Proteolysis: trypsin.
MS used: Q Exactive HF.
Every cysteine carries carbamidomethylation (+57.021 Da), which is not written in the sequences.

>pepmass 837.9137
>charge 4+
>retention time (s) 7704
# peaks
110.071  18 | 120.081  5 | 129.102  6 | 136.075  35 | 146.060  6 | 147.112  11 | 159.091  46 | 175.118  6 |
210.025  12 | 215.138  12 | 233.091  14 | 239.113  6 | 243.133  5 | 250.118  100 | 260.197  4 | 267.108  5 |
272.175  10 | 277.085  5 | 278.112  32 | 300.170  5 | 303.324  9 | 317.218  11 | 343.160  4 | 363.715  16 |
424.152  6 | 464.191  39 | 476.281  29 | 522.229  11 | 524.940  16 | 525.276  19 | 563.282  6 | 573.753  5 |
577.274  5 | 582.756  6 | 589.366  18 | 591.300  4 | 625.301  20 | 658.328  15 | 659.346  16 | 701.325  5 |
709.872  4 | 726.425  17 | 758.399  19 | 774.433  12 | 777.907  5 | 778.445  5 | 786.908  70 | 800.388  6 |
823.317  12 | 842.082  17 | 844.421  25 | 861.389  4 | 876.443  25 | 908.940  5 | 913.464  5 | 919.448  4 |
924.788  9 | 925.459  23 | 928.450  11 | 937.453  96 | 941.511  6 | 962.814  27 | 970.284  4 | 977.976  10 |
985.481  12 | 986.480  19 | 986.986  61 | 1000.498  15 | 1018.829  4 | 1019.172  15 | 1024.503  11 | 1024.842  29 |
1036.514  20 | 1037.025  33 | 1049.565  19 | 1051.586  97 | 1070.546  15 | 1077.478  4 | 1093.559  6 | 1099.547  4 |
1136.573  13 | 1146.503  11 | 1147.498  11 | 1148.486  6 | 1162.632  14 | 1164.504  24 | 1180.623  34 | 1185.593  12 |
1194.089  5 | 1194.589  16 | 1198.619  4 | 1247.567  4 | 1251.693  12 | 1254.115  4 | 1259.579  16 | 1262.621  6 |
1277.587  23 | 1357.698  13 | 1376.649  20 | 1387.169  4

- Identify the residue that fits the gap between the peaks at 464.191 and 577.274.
  The gap comes to 113.083. The residue that fits is leucine or isoleucine (L/I), residue mass 113.084.

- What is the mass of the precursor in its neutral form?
  It is 3347.626 Da, since (m/z − 1.00728) × 4 gives that value.

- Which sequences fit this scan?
  NYWIFTHDSIVVGEDGPTHQ[Deamidated]PVEHITSLR
Conf.: confident, 99%

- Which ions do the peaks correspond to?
  110.071 [H immonium], 120.081 [F immonium], 136.075 [Y immonium], 159.091 [W immonium], 175.118 [y1], 215.138 [int IT], 239.113 [int TH], 250.118 [a2], 267.108 [int HQ[Deamidated]], 272.175 [int WI-CO], 278.112 [b2], 300.170 [int WI], 363.715 [y6(2+)], 464.191 [b3], 476.281 [y4], 524.940 [y14(3+)], 525.276 [y14(3+)+i], 563.282 [y15(3+)], 573.753 [b9-H2O(2+)], 577.274 [b4], 582.756 [b9(2+)], 589.366 [y5], 625.301 [y17(3+)], 658.328 [y18(3+)], 659.346 [y11(2+)], 709.872 [y12(2+)], 726.425 [y6], 758.399 [y13(2+)], 777.907 [y14-H2O(2+)], 786.908 [y14(2+)], 842.082 [y23(3+)], 844.421 [y15(2+)], 908.940 [y16(2+)], 924.788 [y25(3+)], 928.450 [y17-H2O(2+)], 937.453 [y17(2+)], 977.976 [y18-H2O(2+)], 986.986 [y18(2+)], 1024.503 [y27(3+)], 1024.842 [y27(3+)+i], 1036.514 [y19(2+)], 1037.025 [y19(2+)+i], 1051.586 [y9], 1077.478 [b8], 1136.573 [y21(2+)], 1146.503 [b9-H2O], 1147.498 [b9-H2O+i], 1164.504 [b9], 1180.623 [y10], 1194.089 [y22(2+)], 1254.115 [y23-NH3(2+)], 1259.579 [b10-H2O], 1262.621 [y23(2+)], 1277.587 [b10], 1376.649 [b11]

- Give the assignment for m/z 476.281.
  The peak at m/z 476.281 is assigned to y4, which represents the last 4 residues (TSLR), charge 1+.